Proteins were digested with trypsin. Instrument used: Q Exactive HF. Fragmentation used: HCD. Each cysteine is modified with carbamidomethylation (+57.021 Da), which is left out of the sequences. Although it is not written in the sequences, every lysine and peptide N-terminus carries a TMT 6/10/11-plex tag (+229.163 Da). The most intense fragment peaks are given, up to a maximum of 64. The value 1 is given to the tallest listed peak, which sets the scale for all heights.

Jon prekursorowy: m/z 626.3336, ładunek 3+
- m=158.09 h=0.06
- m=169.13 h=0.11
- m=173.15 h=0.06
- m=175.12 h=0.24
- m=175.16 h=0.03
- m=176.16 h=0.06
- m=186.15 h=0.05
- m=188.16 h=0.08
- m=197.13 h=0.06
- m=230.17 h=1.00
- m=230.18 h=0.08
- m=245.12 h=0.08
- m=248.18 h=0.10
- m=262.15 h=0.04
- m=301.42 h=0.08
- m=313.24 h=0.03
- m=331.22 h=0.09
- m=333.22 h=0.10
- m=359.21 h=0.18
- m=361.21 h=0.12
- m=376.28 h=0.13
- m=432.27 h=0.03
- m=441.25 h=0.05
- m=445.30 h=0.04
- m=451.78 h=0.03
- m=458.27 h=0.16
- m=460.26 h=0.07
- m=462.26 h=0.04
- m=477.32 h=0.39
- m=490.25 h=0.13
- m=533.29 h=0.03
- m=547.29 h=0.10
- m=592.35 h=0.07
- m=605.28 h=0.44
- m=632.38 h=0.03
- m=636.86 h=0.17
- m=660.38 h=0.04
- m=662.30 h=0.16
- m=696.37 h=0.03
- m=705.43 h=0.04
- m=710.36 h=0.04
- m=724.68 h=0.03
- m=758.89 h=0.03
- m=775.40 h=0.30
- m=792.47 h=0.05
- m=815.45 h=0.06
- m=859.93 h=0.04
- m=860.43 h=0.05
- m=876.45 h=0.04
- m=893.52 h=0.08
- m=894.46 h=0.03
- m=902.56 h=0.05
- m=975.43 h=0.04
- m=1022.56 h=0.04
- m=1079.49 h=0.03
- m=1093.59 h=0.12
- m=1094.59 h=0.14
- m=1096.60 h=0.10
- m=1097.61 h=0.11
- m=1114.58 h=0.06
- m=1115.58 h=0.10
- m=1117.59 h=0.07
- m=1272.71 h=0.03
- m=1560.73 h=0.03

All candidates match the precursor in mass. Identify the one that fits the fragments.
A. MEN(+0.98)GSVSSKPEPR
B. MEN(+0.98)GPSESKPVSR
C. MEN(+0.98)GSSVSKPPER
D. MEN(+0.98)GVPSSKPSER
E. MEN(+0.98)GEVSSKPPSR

B. The matched b and y ions number 8 for A, 14 for B, 8 for C, 8 for D and 9 for E.

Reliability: secure, 99%
Fragment annotation: y1-NH3 at 158.09, y1 at 175.12, tag ion at 230.17, y2-NH3 at 245.12, y2 at 262.15, a1 at 333.22, b1 at 361.21, y4-NH3 at 441.25, y6²⁺ at 451.78, y4 at 458.27, a2 at 462.26, b2 at 490.25, b3 at 605.28, y10²⁺ at 636.86, b4 at 662.30, b9²⁺ at 710.36, b10²⁺ at 758.89, y6 at 902.56, b7 at 975.43, y10 at 1272.71